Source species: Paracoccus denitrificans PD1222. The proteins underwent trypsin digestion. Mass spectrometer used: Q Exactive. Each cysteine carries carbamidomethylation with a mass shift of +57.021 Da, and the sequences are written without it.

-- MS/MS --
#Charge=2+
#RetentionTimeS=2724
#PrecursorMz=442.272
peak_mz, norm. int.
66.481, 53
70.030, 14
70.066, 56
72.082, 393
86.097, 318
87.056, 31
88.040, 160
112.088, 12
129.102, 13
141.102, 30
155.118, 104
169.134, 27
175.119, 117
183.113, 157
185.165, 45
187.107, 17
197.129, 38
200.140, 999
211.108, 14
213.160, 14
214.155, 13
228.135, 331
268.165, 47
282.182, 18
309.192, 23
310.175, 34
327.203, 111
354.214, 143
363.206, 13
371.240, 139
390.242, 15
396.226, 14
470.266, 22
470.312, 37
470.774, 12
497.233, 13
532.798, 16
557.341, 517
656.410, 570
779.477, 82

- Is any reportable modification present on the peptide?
  The answer is no.

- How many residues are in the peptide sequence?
  Peptide length = 8 residues.

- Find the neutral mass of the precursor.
  Computed: 882.529 Da. Method: (m/z − 1.00728) × 2.

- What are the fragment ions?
  70.066 is Imm-P; 72.082 is Imm-V; 86.097 is Imm-L/I; 87.056 is a1; 112.088 is Imm-R-NH3; 169.134 is internal VP-CO; 175.119 is y1; 185.165 is internal LV-CO; 187.107 is internal VS; 197.129 is internal VP; 200.140 is a2; 211.108 is b2-NH3; 213.160 is internal LV; 228.135 is b2; 309.192 is b3-H2O; 310.175 is b3-NH3; 327.203 is b3; 354.214 is y3-NH3; 371.240 is y3; 396.226 is b4-H2O; 470.312 is y4; 557.341 is y5; 656.410 is y6

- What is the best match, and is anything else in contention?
  NLVSVPVR (99%)

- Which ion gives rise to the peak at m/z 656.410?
  The ion y6 accounts for m/z 656.410: the last 6 residues (VSVPVR), charge 1+.

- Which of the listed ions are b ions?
  b2 and b3.